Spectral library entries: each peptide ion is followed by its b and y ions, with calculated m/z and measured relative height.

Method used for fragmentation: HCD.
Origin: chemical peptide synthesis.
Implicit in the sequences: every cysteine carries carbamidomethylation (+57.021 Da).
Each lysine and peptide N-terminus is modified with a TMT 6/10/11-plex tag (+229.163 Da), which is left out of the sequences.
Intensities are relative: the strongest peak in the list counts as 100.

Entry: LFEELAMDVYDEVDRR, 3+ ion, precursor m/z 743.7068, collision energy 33
166.114 100 y2++
175.119 20 y1+
273.161 10 y4++
331.220 14 y2+
337.683 47 y5++
343.254 14 b1+
395.196 2 y6++
476.728 4 y7++
490.323 7 b2+
526.262 49 y8++
619.365 13 b3+
674.358 4 y5+
741.356 8 y12++
748.408 43 b4+
805.878 3 y13++
861.492 22 b5+
932.529 29 b6+
943.933 17 y15++
1028.001 10 b15++
1051.517 3 y8+
1063.570 4 b7+
1166.544 3 y9+
1178.596 30 b8+
1555.755 7 b11+

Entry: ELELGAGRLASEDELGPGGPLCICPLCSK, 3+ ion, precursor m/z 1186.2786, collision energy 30
359.213 18 b1+
376.276 21 y1+
417.241 5 y5++
463.308 18 y2+
472.297 9 b2+
497.257 12 y6++
528.306 9 b8++
601.339 17 b3+
620.367 7 b10++
623.338 24 y3+
714.424 8 b4+
728.404 9 b12++
736.422 6 y4+
738.882 18 y10++
767.393 7 y11++
771.445 7 b5+
785.917 100 b13++
833.475 81 y5+
844.430 54 y13++
850.439 35 b14++
872.941 31 y14++
906.981 28 b15++
929.483 7 y15++
935.491 35 b16++
984.018 9 b17++
993.506 74 y6+
1012.529 21 b18++
1041.039 41 b19++
1055.605 7 b8+
1089.566 9 b20++
1106.590 28 y7+
1146.108 36 b21++
1226.123 39 b22++
1266.621 37 y8+
1282.665 25 b23++
1362.680 36 b24++
1422.206 10 y25++
1476.757 18 y10+
1478.748 14 y26++
1533.779 7 y11+
1570.827 9 b13+
1812.954 9 b15+
1869.976 9 b16+

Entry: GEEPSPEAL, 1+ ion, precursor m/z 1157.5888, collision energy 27
287.192 2 b1+
416.234 17 b2+
429.234 12 y4+
516.266 2 y5+
545.277 100 b3+
613.319 18 y6+
642.330 9 b4+
729.362 60 b5+
742.362 3 y7+
826.414 1 b6+
955.457 32 b7+
1026.494 34 b8+

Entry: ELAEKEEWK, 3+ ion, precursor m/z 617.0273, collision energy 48
359.213 100 b1+
376.276 41 y1+
472.297 37 b2+
515.321 4 b5++
543.334 28 b3+
562.355 20 y2+
579.842 3 b6++
644.363 8 b7++
672.377 18 b4+
689.393 9 y7++
691.398 10 y3+
820.440 5 y4+

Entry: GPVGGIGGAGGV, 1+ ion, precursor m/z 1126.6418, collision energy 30
232.129 2 y3+
287.192 45 b1+
303.166 2 y4+
360.188 3 y5+
384.244 11 b2+
417.209 7 y6+
483.313 100 b3+
530.293 4 y7+
540.334 52 b4+
587.315 3 y8+
597.356 79 b5+
644.336 9 y9+
710.440 79 b6+
767.461 37 b7+
824.483 38 b8+
840.457 21 y11+
895.520 44 b9+
952.541 21 b10+
1009.563 17 b11+

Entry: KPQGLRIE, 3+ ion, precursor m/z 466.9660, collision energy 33
148.060 12 y1+
261.145 7 y2+
294.179 5 y5++
294.218 100 b1++
342.744 3 b2++
406.735 12 y7++
406.773 9 b3++
435.284 25 b4++
491.826 22 b5++
569.877 4 b6++
587.351 9 y5+
715.410 6 y6+
812.462 92 y7+

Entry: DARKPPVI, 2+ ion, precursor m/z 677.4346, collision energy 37
231.170 1 y2+
328.223 2 y3+
345.197 8 b1+
416.234 1 b2+
425.276 14 y4+
465.300 13 b4++
469.821 1 y6++
505.340 100 y7++
513.827 4 b5++
562.353 3 b6++
572.335 7 b3+
611.887 15 b7++
782.534 4 y5+
929.593 2 b4+
1009.672 6 y7+